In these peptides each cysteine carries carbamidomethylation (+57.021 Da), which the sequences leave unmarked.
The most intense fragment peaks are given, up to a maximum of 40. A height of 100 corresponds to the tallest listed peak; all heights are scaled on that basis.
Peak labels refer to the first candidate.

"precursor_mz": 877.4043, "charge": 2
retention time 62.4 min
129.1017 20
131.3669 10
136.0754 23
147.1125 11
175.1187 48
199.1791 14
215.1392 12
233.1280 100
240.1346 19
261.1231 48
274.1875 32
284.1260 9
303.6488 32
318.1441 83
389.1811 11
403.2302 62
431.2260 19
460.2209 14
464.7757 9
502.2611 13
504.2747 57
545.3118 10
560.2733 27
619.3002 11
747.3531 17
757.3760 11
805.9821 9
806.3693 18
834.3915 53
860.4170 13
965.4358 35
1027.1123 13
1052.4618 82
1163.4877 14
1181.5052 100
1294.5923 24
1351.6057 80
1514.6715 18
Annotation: y1 175.1187 | y2 274.1875 | y3 403.2302 | y4 504.2747 | y5 619.3002 | y6 747.3531 | y7 834.3915 | y8 965.4358 | y9 1052.4618 | y10 1181.5052 | y11 1294.5923 | y13 1514.6715 | y14++ 806.3693 | b3 240.1346 | b5 460.2209 | b13 1351.6057 | y10-H2O 1163.4877 | internal PY-CO 233.1280 | internal PY 261.1231 | internal PYG 318.1441 | internal APYG 389.1811 | internal PYGI 431.2260 | internal PYGIE 560.2733 | imm. Y 136.0754
Assignment: AAPYGIESMSQDTEVR (prob. 0.99)
Modifications: none
Molecular formula: C73H116N20O28S
Calculated mass: 1752.7989 Da
Bonds covered: 13 of 15
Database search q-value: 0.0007
Protein match: Tyrosine-protein phosphatase non-receptor type 1 (PTPN1, P18031)
Residues: 356-371
Species: Homo sapiens
Precursor neutral mass: 1752.794 Da
Cleavage: one end was not made by the enzyme
Residues whose order the peaks leave open: Y4-G5

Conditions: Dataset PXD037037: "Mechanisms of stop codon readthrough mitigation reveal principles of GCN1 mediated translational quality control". Organisms in this study: Caenorhabditis elegans and Homo sapiens. The digesting enzyme was trypsin. The fragmentation method was HCD, and the measurements were made on Q Exactive HF.